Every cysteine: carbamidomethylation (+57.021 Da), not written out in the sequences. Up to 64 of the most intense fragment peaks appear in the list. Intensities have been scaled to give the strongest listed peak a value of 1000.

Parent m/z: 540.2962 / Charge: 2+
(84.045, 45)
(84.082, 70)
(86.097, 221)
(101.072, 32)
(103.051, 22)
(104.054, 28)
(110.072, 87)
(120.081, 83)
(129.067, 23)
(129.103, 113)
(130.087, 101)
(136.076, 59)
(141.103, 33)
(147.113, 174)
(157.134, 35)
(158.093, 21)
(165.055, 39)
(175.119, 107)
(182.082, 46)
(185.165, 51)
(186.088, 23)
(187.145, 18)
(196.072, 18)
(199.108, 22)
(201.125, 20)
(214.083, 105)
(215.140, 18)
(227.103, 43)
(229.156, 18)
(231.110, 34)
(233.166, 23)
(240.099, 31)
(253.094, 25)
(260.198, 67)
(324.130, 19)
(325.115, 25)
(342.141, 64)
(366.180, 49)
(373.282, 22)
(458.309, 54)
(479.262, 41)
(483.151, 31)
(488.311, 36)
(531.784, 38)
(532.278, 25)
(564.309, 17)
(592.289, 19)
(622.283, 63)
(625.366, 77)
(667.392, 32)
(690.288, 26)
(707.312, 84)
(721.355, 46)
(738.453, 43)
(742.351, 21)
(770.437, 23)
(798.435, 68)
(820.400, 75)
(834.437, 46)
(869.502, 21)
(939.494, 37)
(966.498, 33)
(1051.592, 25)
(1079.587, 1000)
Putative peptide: (+27.99)-GQQLHDILK 85%; alternatively something else 15%
Precursor mass error: +0.7 ppm
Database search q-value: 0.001
Observed mass: 1078.578 Da
Ions assigned:
(84.045, 45) (immonium Q-NH3)
(84.082, 70) (immonium K-NH3)
(86.097, 221) (immonium L/I)
(101.072, 32) (immonium Q)
(103.051, 22) (none)
(104.054, 28) (none)
(110.072, 87) (immonium H)
(120.081, 83) (none)
(129.067, 23) (none)
(129.103, 113) (y1-H2O)
(130.087, 101) (y1-NH3)
(136.076, 59) (none)
(141.103, 33) (none)
(147.113, 174) (y1)
(157.134, 35) (none)
(158.093, 21) (none)
(165.055, 39) (none)
(175.119, 107) (none)
(182.082, 46) (none)
(185.165, 51) (none)
(186.088, 23) (a2)
(187.145, 18) (none)
(196.072, 18) (b2-H2O)
(199.108, 22) (none)
(201.125, 20) (none)
(214.083, 105) (b2)
(215.140, 18) (none)
(227.103, 43) (none)
(229.156, 18) (none)
(231.110, 34) (none)
(233.166, 23) (none)
(240.099, 31) (none)
(253.094, 25) (none)
(260.198, 67) (y2)
(324.130, 19) (b3-H2O)
(325.115, 25) (b3-NH3)
(342.141, 64) (b3)
(366.180, 49) (int LHD)
(373.282, 22) (y3)
(458.309, 54) (none)
(479.262, 41) (int LHDI)
(483.151, 31) (none)
(488.311, 36) (y4)
(531.784, 38) (parent-NH3++)
(532.278, 25) (none)
(564.309, 17) (none)
(592.289, 19) (b5)
(622.283, 63) (none)
(625.366, 77) (y5)
(667.392, 32) (none)
(690.288, 26) (b6-NH3)
(707.312, 84) (b6)
(721.355, 46) (none)
(738.453, 43) (y6)
(742.351, 21) (none)
(770.437, 23) (none)
(798.435, 68) (none)
(820.400, 75) (b7)
(834.437, 46) (none)
(869.502, 21) (none)
(939.494, 37) (none)
(966.498, 33) (none)
(1051.592, 25) (none)
(1079.587, 1000) (parent)

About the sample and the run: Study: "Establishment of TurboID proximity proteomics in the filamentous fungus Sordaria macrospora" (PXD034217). The sample analysed here came from Sordaria macrospora. Digestion was done with trypsin. The spectra were recorded on Q Exactive HF. The software merged each recognised isotope cluster into one peak at charge 1.